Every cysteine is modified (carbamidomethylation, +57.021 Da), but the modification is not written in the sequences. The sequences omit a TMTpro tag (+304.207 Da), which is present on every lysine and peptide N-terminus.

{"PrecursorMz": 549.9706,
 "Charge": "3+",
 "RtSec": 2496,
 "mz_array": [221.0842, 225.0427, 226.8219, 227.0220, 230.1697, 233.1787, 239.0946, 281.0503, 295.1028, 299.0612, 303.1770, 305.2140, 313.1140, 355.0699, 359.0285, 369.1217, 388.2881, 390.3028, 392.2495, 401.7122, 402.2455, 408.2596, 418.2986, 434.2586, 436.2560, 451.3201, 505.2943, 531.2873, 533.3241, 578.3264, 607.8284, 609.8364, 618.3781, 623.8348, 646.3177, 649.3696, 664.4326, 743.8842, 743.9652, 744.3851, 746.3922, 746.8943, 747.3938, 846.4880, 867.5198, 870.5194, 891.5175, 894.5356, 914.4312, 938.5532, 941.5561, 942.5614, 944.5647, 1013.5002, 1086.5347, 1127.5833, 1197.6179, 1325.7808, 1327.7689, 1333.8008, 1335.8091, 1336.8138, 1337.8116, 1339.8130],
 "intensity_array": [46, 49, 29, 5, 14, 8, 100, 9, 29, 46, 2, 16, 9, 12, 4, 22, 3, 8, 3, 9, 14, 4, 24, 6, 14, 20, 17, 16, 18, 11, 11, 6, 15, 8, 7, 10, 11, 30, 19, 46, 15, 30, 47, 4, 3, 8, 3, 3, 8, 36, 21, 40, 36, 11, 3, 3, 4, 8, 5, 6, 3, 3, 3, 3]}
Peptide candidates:
- EAIVERDEVGAR, probability 0.90
Monoisotopic mass: 1646.8912 Da | Error: -0.8 ppm | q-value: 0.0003 | Precursor neutral mass: 1646.890 Da
Interpreted peaks: 505.2943 b2, 531.2873 y5, 305.2140 tag ion, 618.3781 b3, 402.2455 y4, 607.8284 y11(2+), 1013.5002 y9-NH3, 401.7122 y7(2+), 914.4312 y8-NH3, 623.8348 b8(2+), 646.3177 y6, 434.2586 b1, 846.4880 b5, 1197.6179 y11-NH3, 303.1770 y3

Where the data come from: The peptides result from digestion with trypsin. Acquired on Orbitrap Fusion Lumos.